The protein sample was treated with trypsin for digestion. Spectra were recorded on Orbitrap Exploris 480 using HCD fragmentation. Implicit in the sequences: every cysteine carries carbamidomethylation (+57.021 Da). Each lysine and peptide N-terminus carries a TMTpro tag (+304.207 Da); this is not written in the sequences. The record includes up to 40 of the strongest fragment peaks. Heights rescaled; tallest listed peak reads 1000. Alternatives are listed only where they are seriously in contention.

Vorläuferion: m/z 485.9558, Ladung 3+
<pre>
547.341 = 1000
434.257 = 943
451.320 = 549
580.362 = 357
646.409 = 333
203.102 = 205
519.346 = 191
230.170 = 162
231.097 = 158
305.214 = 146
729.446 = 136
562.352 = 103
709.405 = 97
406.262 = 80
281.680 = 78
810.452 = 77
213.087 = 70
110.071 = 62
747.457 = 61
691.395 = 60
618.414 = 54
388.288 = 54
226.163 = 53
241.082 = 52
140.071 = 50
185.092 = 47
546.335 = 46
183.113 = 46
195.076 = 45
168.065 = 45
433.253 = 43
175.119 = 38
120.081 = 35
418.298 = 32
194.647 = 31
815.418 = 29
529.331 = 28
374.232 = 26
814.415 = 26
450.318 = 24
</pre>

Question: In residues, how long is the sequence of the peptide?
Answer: A total of 7 residues.

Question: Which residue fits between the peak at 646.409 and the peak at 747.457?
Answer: The residue matching the gap of 101.048 is threonine (T), residue mass 101.048.

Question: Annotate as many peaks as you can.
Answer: 451.320 (y1 +K), 226.163 (y1 2+), 580.362 (y2 +E), 709.405 (y3 +E), 810.452 (y4 +T), 434.257 (b1 +E), 547.341 (b2 +I), 646.409 (b3 +V), 747.457 (b4 +T), 562.352 (y2-H2O), 281.680 (y2-H2O 2+), 691.395 (y3-H2O), 529.331 (b2-H2O), 729.446 (b4-H2O), 406.262 (a1), 519.346 (a2), 618.414 (a3), 203.102 (TE-CO internal), 213.087 (TE-H2O internal), 231.097 (TE internal), 305.214 (whole tag)

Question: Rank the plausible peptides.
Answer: EIVTEEK (firm)

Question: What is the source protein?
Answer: Titin (TTN, Q8WZ42), residues 10194 to 10200.